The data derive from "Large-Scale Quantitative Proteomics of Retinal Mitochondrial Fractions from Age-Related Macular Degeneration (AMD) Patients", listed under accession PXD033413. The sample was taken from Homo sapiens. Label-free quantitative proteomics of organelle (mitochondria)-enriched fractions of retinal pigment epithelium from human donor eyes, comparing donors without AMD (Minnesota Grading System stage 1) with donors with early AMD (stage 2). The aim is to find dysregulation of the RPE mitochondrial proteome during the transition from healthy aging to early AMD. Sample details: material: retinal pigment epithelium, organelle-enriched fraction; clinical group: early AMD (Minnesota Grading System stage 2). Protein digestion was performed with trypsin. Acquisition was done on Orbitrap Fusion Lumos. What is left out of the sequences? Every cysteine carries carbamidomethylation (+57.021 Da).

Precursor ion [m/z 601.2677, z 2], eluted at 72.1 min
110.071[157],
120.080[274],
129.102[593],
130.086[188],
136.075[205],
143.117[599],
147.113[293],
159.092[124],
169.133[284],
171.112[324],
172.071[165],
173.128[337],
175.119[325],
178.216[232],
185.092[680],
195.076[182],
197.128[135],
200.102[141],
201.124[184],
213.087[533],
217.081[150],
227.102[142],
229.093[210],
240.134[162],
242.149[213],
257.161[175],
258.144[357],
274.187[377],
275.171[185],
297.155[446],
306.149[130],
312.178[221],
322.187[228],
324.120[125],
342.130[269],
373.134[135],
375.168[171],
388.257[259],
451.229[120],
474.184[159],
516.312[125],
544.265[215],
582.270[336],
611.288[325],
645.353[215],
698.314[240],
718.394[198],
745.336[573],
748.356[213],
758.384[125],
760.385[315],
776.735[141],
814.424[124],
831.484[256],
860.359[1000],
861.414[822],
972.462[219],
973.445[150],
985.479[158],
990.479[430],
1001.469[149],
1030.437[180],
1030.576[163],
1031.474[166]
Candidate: GNGLDYMEFR (99%)
Theoretical neutral mass: 1200.5234 Da | Error: -2.1 ppm | Matched intensity: 21% | Bonds covered: 8 of 9 | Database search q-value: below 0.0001 | Protein match: Electrogenic sodium bicarbonate cotransporter 4 (SLC4A5, Q9BY07) | Location: 597-606 | Precursor neutral mass: 1200.521 Da | Residues whose order the peaks leave open: G1-N2
Assigned peaks: 175.119 = y1 +R; 322.187 = y2 +F; 451.229 = y3 +E; 582.270 = y4 +M; 745.336 = y5 +Y; 860.359 = y6 +D; 973.445 = y7 +L; 172.071 = b2 +GN; 229.093 = b3 +G; 120.080 = imm. F; 136.075 = imm. Y
Further peaks fit a co-eluting peptide: AVAQLSLELEK, charge 2, m/z 600.84; its peaks: 147.113 = y1; 171.112 = b2; 242.149 = b3; 718.394 = y6; 831.484 = y7; 1030.576 = y9